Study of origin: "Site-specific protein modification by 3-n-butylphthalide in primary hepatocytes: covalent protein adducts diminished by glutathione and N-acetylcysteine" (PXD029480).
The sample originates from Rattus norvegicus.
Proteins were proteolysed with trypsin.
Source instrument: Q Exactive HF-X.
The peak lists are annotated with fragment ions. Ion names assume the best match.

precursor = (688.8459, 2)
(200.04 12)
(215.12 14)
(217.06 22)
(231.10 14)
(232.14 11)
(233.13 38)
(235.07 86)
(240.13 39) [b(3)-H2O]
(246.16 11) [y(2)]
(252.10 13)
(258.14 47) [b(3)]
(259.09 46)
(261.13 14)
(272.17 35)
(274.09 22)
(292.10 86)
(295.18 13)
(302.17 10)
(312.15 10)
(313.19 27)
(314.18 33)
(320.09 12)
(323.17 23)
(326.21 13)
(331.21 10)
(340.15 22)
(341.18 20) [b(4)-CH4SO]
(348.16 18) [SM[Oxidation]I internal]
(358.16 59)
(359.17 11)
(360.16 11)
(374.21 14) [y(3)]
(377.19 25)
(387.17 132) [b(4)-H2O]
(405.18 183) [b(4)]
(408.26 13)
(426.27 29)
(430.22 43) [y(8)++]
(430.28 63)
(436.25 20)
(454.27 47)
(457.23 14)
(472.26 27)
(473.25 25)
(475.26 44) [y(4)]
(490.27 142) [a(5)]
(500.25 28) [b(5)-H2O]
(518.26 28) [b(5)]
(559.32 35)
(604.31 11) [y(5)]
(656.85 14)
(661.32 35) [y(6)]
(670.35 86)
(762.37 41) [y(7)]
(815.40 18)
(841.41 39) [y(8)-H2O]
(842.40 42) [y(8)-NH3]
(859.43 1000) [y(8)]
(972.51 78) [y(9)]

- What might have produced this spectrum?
  LGSM[Oxidation]IPTGETQAR
Assignment confidence: almost certain, 99%

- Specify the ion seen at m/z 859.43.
  m/z 859.43 represents y(8), namely the last 8 residues (PTGETQAR), charge 1+.